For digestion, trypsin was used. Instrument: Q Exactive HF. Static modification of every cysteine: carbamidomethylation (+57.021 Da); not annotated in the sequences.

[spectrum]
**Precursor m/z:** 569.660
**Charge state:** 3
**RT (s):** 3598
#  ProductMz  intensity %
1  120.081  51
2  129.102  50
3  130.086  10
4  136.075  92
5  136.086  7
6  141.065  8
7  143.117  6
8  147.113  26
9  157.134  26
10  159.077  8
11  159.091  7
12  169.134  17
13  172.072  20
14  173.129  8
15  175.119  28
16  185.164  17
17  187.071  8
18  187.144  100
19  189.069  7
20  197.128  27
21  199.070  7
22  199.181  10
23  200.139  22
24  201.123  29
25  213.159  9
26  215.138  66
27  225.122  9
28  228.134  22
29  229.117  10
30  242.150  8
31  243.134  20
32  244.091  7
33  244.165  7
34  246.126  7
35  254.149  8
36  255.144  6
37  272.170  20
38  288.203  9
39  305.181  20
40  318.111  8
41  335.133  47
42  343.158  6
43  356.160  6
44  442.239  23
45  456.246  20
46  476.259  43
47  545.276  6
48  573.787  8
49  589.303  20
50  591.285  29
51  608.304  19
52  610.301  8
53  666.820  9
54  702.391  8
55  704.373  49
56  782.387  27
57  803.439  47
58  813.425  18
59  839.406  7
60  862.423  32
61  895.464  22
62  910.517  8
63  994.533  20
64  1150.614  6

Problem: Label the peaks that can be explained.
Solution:
- y1, 175.119
- a2, 187.144
- b2-H2O, 197.128
- b2, 215.138
- internal AGV, 228.134
- internal IAG, 242.150
- a3, 244.165
- b3-H2O, 254.149
- y2-NH3, 255.144
- y2, 272.170
- y5, 610.301
- y7, 782.387
- y16++, 803.439
- y8, 895.464
- y9, 994.533
- y11, 1150.614

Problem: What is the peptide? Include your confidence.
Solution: TLGTIAGVVITASHNPR (good, 90%)

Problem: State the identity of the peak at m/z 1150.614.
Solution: Ion: y11. m/z: 1150.614. Corresponds to the last 11 residues (GVVITASHNPR), charge 1+.

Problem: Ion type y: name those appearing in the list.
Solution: y1, y2, y5, y7, y8, y9, y11 and y16.